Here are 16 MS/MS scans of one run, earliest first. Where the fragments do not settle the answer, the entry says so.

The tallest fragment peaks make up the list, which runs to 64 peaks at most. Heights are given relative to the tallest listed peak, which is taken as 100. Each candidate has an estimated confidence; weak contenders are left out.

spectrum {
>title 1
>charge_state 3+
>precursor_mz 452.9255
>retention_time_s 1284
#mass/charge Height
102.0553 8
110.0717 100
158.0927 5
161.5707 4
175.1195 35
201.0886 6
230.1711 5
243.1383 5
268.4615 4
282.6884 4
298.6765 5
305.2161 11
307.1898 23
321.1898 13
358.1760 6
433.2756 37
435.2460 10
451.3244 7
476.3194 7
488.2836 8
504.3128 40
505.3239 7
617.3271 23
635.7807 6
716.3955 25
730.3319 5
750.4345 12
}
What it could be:
1. (tmtpro)-QAHVELAER, probability 0.90
Peak annotations: y1 175.1195; y4 488.2836; y5 617.3271; y6 716.3955; b1 433.2756; b2 504.3128; b3²⁺ 321.1898; b5²⁺ 435.2460; y1-NH3 158.0927; y3-NH3 358.1760; a2 476.3194; internal AE 201.0886; E immonium 102.0553; H immonium 110.0717; whole tag 305.2161

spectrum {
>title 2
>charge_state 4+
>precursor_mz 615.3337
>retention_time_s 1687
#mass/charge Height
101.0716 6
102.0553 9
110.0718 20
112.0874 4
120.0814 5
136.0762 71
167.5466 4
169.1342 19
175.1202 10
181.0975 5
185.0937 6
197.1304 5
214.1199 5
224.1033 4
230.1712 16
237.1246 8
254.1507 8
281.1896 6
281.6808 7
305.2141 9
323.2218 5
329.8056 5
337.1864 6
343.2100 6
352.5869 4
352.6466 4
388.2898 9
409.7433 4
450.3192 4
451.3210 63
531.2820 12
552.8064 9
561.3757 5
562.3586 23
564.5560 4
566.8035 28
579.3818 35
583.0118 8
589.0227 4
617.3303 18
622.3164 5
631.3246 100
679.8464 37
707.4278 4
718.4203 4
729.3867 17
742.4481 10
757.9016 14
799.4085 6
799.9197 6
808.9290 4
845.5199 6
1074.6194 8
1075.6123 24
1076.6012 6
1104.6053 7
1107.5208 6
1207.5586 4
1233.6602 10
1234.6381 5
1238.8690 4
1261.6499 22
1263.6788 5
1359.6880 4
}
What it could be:
1. (tmtpro)-LREDENAEPVGTTYQK(tmtpro), probability 0.99
Peak annotations: y1 451.3210; y2 579.3818; y3 742.4481; b4²⁺ 409.7433; b6²⁺ 531.2820; b7²⁺ 566.8035; b8 1261.6499; b8²⁺ 631.3246; b9²⁺ 679.8464; b10²⁺ 729.3867; b11²⁺ 757.9016; y2-H2O 561.3757; y2-NH3 562.3586; y2-NH3²⁺ 281.6808; b8-H2O²⁺ 622.3164; b12-H2O²⁺ 799.4085; b12-NH3²⁺ 799.9197; internal PV-CO 169.1342; internal PV 197.1304; internal PVG 254.1507; Q immonium 101.0716; E immonium 102.0553; R-NH3 immonium 112.0874; Y immonium 136.0762; whole tag 305.2141

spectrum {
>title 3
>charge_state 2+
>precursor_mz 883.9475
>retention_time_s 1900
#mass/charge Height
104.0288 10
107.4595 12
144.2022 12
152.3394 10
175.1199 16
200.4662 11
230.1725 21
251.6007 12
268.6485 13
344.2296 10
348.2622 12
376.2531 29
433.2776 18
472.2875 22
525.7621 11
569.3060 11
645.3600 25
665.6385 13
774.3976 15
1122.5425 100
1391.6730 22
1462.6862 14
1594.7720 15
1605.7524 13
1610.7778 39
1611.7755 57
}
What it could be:
1. (tmtpro)-AGPDYGQGMNPISR, probability 0.90
Peak annotations: y1 175.1199; y4 472.2875; y7 774.3976; y10 1122.5425; b1 376.2531; b2 433.2776; b4 645.3600; y5-NH3 569.3060; a1 348.2622

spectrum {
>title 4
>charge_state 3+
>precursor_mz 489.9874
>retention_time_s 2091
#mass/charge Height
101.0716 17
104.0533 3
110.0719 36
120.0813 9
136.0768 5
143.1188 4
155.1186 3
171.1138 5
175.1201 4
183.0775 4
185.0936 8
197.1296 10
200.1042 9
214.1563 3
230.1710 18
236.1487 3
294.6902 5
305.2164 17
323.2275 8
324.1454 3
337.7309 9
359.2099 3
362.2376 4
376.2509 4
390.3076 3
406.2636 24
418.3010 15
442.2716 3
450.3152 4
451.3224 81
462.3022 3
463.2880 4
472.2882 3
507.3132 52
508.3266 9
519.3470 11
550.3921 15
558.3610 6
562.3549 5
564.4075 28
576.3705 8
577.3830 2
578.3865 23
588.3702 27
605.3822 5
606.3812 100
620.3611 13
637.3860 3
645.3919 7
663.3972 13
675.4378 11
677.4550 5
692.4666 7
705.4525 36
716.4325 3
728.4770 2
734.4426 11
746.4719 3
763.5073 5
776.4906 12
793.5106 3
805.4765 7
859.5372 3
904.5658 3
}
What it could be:
1. (tmtpro)-TTVVAQLK(tmtpro), probability 0.98
Peak annotations: y1 451.3224; y2 564.4075; y3 692.4666; y4 763.5073; b1 406.2636; b2 507.3132; b3 606.3812; b4 705.4525; b5 776.4906; y3-NH3 675.4378; y4-NH3 746.4719; b3-H2O 588.3702; a3 578.3865; a4 677.4550; internal VA-CO 143.1188; internal VA 171.1138; internal AQ 200.1042; Q immonium 101.0716; whole tag 305.2164

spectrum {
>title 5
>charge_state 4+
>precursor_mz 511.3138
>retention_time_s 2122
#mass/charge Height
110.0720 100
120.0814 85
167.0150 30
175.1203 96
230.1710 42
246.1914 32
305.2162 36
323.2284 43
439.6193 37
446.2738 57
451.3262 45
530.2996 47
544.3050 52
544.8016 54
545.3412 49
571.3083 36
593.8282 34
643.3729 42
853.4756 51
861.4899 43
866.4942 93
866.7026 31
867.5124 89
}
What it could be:
1. (tmtpro)-YSGLQPHVVVLVATVR, probability 0.75
Peak annotations: y1 175.1203; y4 446.2738; y5 545.3412; b5 853.4756; b7²⁺ 544.3050; b8²⁺ 593.8282; b9²⁺ 643.3729; H immonium 110.0720; whole tag 305.2162; b7²⁺ isotope 544.8016

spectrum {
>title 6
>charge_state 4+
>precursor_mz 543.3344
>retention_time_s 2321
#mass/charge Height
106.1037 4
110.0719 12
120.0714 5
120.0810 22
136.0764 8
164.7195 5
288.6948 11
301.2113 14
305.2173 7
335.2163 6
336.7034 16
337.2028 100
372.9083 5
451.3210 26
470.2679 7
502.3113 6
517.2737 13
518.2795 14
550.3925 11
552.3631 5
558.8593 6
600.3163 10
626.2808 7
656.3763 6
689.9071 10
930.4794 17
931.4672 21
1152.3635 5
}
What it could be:
1. (tmtpro)-HK(tmtpro)ELFDELVK(tmtpro), probability 0.80
Peak annotations: y1 451.3210; y2 550.3925; b3²⁺ 502.3113; b3³⁺ 335.2163; b4²⁺ 558.8593; b4³⁺ 372.9083; b6²⁺ 689.9071; H immonium 110.0719; F immonium 120.0810; whole tag 305.2173

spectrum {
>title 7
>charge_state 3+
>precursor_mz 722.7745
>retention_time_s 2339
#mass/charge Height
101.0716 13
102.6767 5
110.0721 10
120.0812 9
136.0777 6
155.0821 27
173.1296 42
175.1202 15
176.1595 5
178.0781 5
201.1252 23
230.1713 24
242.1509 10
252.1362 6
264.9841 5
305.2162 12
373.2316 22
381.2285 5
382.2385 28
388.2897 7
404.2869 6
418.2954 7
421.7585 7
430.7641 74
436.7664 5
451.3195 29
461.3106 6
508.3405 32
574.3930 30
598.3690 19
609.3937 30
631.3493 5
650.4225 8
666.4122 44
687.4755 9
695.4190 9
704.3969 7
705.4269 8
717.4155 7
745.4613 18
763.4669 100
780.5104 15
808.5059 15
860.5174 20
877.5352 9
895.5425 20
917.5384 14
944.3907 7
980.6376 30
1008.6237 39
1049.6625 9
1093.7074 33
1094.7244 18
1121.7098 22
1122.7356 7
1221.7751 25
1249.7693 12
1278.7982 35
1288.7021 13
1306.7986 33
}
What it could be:
1. (tmtpro)-QRTGILLYGPPGTGK(tmtpro), probability 0.98
Peak annotations: y1 451.3195; y2 508.3405; y3 609.3937; y4 666.4122; y5 763.4669; y5²⁺ 382.2385; y7 917.5384; b5 860.5174; b5²⁺ 430.7641; b8 1249.7693; b9 1306.7986; y5-H2O 745.4613; y5-H2O²⁺ 373.2316; b5-H2O²⁺ 421.7585; a8 1221.7751; internal GP 155.0821; internal GPP 252.1362; Q immonium 101.0716; Y immonium 136.0777; whole tag 305.2162

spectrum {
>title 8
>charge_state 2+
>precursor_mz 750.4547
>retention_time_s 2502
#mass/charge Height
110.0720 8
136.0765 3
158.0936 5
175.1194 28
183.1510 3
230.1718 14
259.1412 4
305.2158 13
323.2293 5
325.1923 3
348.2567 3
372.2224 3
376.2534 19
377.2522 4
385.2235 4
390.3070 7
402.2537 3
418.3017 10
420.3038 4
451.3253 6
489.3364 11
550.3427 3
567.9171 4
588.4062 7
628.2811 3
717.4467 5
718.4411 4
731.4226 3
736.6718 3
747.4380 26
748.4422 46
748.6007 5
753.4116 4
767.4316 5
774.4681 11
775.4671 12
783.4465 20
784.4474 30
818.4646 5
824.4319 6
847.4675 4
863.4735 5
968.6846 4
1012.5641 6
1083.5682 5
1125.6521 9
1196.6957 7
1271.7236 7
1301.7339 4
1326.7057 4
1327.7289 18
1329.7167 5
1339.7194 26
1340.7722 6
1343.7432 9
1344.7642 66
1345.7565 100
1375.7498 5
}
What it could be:
1. (tmtpro)-ALVEGPLNNLR, probability 0.80
Peak annotations: y1 175.1194; y7 783.4465; b1 376.2534; b2 489.3364; b3 588.4062; b4 717.4467; b5 774.4681; y1-NH3 158.0936; y3-NH3 385.2235; a1 348.2567; whole tag 305.2158

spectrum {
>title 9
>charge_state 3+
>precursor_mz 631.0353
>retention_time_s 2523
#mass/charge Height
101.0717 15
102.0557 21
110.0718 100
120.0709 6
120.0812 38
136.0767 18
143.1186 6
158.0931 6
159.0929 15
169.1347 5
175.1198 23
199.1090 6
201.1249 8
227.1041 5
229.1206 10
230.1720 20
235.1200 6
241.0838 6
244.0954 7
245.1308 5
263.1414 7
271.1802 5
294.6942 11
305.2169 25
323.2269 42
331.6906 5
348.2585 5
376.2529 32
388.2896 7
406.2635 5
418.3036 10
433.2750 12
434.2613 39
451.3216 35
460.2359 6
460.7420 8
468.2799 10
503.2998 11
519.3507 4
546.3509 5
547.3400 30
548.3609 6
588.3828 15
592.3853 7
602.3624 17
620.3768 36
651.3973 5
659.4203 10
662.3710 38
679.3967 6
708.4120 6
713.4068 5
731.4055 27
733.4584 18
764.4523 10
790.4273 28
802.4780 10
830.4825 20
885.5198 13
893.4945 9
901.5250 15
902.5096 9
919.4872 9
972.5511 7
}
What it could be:
1. (tmtpro)-APFLC(cam)LPEAHK(tmtpro), probability 0.99
Peak annotations: y1 451.3216; y2 588.3828; y2²⁺ 294.6942; y3 659.4203; y5 885.5198; b1 376.2529; b3 620.3768; b4 733.4584; b5 893.4945; y5-H2O²⁺ 434.2613; b3-H2O 602.3624; a1 348.2585; a3 592.3853; E immonium 102.0557; H immonium 110.0718; F immonium 120.0812; whole tag 305.2169
Probably mixed in: (tmtpro)-EIDQEAAVEVSQLR, 3+, precursor 631.01. Ions: y1 175.1198; y4 503.2998; b3 662.3710; y6 731.4055; b4 790.4273; y7 830.4825; y9 972.5511

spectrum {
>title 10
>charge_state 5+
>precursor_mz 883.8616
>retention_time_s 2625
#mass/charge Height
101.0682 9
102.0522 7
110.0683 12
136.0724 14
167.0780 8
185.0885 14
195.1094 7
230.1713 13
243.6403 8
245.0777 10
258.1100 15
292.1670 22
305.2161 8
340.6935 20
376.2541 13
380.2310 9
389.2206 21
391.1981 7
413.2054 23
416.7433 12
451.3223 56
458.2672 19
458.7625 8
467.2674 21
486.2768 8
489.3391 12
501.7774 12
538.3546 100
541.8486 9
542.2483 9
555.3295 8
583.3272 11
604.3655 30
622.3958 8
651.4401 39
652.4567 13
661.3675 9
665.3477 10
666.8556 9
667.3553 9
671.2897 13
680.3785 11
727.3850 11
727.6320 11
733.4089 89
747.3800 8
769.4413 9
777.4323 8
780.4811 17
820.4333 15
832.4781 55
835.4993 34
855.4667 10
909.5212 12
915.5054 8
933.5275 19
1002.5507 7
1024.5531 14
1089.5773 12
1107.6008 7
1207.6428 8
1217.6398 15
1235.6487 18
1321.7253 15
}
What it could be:
1. (tmtpro)-ALDEVTSSQPPPPPPPPPPTQEAQETTPSLDEELSK(tmtpro), probability 0.90
Peak annotations: y1 451.3223; y2 538.3546; y3 651.4401; y4 780.4811; y5 909.5212; y6 1024.5531; y9 1321.7253; y9²⁺ 661.3675; b1 376.2541; b2 489.3391; b3 604.3655; b4 733.4089; b5 832.4781; b6 933.5275; b8 1107.6008; b9 1235.6487; y8-NH3 1207.6428; b7-H2O 1002.5507; b8-H2O 1089.5773; b9-H2O 1217.6398; internal DE 245.0777; internal QE 258.1100; internal PPP 292.1670; internal PPPP 389.2206; internal PSLD 413.2054; internal PPPPP 486.2768; internal PSLDE 542.2483; internal PPPPPP 583.3272; internal PSLDEE 671.2897; whole tag 305.2161

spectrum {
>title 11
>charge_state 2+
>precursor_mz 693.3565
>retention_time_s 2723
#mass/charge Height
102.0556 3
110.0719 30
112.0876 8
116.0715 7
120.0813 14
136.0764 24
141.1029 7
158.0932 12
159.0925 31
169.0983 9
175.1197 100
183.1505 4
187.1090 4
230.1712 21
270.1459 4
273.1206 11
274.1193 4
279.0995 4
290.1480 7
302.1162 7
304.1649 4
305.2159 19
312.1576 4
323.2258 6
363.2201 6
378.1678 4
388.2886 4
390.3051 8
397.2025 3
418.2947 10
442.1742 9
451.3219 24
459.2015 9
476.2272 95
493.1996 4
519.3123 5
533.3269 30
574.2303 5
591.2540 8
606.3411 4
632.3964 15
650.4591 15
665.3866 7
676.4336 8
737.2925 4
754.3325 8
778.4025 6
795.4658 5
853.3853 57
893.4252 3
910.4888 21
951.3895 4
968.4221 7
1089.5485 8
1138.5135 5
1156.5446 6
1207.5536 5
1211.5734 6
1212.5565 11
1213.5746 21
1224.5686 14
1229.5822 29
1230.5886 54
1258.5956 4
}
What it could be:
1. (tmtpro)-IDVYDWDR, probability 0.95
Peak annotations: y1 175.1197; y2 290.1480; y3 476.2272; y4 591.2540; y6 853.3853; y7 968.4221; b1 418.2947; b2 533.3269; b3 632.3964; b4 795.4658; b5 910.4888; y1-NH3 158.0932; y2-NH3 273.1206; y3-NH3 459.2015; y4-NH3 574.2303; y5-NH3 737.2925; y7-NH3 951.3895; a1 390.3051; internal DW-CO 274.1193; internal YD 279.0995; internal DW 302.1162; internal DVY 378.1678; R-NH3 immonium 112.0876; Y immonium 136.0764; W immonium 159.0925; whole tag 305.2159

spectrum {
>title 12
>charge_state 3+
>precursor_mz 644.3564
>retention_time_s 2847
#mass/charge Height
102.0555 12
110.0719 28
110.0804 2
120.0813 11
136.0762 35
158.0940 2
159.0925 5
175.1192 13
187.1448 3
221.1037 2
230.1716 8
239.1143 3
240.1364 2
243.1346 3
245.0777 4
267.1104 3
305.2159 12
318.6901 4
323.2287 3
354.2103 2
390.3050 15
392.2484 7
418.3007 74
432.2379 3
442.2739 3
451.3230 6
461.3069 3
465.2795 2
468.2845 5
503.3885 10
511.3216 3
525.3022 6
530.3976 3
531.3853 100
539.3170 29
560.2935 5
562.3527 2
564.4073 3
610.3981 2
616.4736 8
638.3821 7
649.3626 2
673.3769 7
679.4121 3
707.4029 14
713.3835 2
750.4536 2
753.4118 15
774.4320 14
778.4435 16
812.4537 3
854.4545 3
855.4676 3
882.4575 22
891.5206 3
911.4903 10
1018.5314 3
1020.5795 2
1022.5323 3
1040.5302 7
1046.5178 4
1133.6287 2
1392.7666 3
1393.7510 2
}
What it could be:
1. (tmtpro)-SFPAAIEHTIQWAR, probability 0.99
Peak annotations: y1 175.1192; y3 432.2379; y4 560.2935; y5 673.3769; y6 774.4320; y7 911.4903; y8 1040.5302; b1 392.2484; b2 539.3170; b4 707.4029; b5 778.4435; b6 891.5206; b7 1020.5795; y1-NH3 158.0940; y8-H2O 1022.5323; a2 511.3216; a4 679.4121; a5 750.4536; internal PAA 240.1364; E immonium 102.0555; H immonium 110.0719; F immonium 120.0813; W immonium 159.0925; whole tag 305.2159

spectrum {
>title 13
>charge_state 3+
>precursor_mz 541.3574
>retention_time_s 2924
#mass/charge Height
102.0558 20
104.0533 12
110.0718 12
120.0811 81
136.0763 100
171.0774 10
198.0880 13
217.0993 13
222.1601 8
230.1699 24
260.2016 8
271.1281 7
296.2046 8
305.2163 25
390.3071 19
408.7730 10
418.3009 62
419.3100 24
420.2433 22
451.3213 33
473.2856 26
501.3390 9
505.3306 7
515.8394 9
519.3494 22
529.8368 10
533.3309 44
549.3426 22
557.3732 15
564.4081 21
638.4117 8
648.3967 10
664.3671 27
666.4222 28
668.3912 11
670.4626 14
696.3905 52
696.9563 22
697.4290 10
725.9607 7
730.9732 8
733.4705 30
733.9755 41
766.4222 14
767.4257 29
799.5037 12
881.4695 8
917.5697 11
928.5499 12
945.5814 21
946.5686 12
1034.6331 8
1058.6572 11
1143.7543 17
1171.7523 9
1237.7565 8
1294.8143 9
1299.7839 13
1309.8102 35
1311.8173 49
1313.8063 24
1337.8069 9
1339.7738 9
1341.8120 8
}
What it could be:
1. (tmtpro)-RLLEELLK(tmtpro), probability 0.50
Peak annotations: y1 451.3213; y2 564.4081; b4²⁺ 408.7730; b5 945.5814; b5²⁺ 473.2856; b6 1058.6572; b6²⁺ 529.8368; b7 1171.7523; y5-H2O 917.5697; y6-H2O²⁺ 515.8394; y7-H2O 1143.7543; b2-NH3 557.3732; b3-NH3 670.4626; b4-NH3 799.5037; b5-NH3 928.5499; E immonium 102.0558; whole tag 305.2163

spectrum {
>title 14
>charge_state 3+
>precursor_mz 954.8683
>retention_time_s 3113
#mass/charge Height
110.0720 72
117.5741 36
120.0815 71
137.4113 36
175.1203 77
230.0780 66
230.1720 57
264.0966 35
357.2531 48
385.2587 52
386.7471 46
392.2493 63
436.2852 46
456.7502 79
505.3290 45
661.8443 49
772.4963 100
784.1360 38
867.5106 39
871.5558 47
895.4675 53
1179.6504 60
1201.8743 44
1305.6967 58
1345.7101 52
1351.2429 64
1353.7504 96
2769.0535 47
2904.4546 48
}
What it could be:
1. (tmtpro)-SLPLGVEELGQLPLAEGPC(cam)GRPLR, probability 0.90
Peak annotations: y1 175.1203; y3 385.2587; y8²⁺ 456.7502; y12²⁺ 661.8443; y22²⁺ 1179.6504; b1 392.2493; b2 505.3290; b5 772.4963; b6 871.5558; y8-NH3 895.4675; y12-NH3 1305.6967

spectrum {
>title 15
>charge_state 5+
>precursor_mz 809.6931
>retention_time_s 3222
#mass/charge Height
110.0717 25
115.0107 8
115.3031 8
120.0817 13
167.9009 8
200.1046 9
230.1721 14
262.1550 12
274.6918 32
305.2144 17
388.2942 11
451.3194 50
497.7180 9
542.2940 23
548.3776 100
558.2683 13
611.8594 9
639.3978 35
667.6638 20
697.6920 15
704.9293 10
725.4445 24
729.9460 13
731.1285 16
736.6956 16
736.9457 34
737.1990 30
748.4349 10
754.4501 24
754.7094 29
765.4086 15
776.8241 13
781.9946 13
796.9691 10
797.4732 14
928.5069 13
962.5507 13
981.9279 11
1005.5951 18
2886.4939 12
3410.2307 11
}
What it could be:
1. (tmtpro)-EIK(tmtpro)EVIELPVK(tmtpro)HPELFEALGIAQPK(tmtpro), probability 0.75
Peak annotations: y1 451.3194; y2 548.3776; y2²⁺ 274.6918; b7²⁺ 725.4445; b8²⁺ 781.9946; b11³⁺ 731.1285; b12³⁺ 776.8241; b17³⁺ 981.9279; b18³⁺ 1005.5951; y11-H2O²⁺ 736.9457; internal AQ 200.1046; H immonium 110.0717; F immonium 120.0817; whole tag 305.2144

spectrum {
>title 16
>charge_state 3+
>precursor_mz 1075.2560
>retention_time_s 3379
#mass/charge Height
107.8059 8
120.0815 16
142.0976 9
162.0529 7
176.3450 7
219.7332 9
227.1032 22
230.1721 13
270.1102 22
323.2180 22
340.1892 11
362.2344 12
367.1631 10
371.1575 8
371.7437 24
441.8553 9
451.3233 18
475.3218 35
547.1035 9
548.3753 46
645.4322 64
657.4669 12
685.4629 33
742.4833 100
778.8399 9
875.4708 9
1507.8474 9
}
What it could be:
1. (tmtpro)-VAIGPC(cam)RMLQYC(cam)LQGLFHPARK(tmtpro), probability 0.50
2. (tmtpro)-DGEIYC(cam)K(tmtpro)GC(cam)YAK(tmtpro)NFGPK(tmtpro), probability 0.15
Peak annotations under the best match: y1 451.3233; b2 475.3218; b4 645.4322; b5 742.4833; F immonium 120.0815

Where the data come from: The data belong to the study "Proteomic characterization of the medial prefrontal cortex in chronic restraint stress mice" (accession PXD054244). Origin (species): Mus musculus. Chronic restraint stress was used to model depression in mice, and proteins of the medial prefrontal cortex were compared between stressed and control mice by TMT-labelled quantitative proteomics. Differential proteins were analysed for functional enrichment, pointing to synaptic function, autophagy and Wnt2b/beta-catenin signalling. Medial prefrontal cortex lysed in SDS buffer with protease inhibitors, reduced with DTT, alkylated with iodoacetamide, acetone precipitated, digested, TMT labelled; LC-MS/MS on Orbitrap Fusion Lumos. Sample conditions: material: medial prefrontal cortex. Proteolytic enzyme: trypsin. Measured on Orbitrap Fusion Lumos.